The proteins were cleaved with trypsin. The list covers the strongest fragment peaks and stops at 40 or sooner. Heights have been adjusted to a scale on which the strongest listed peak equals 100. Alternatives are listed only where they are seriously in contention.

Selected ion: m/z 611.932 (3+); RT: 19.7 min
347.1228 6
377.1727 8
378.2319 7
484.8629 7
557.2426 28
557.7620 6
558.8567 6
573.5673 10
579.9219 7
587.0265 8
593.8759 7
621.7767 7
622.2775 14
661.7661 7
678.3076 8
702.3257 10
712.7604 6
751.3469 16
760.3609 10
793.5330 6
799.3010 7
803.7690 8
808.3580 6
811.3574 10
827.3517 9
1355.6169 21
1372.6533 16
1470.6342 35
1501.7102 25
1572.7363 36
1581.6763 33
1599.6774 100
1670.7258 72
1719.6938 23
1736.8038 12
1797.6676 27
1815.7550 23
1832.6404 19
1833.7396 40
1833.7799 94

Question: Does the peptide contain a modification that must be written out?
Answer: Yes, specifically phosphorylation on S10.

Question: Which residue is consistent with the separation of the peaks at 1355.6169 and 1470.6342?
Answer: The residue matching the gap of 115.0173 is aspartate (D), residue mass 115.0269.

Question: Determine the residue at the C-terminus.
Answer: K (lysine).

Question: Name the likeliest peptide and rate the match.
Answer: YAEDIEGKQS(+79.97)EEEVK
Est. probability: 0.99

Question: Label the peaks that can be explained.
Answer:
* 1599.6774 = y13
* 1833.7799 = p
* 1670.7258 = y14
* 1572.7363 = y14-H3PO4
* 1470.6342 = y12
* 1581.6763 = y13-H2O
* 557.2426 = y9++
* 1501.7102 = y13-H3PO4
* 1355.6169 = y11
* 1372.6533 = y12-H3PO4
* 751.3469 = y13-H3PO4++
* 702.3257 = y6-H3PO4
* 827.3517 = y14-NH3++
* 678.3076 = y11++
* 621.7767 = y10++

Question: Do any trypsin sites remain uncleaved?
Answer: 1, namely after K8.

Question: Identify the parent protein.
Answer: Chromodomain-helicase-DNA-binding protein 9 (CHD9, Q3L8U1), residues 645 to 659.

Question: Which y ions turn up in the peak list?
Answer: y9, y10, y11, y12, y13 and y14.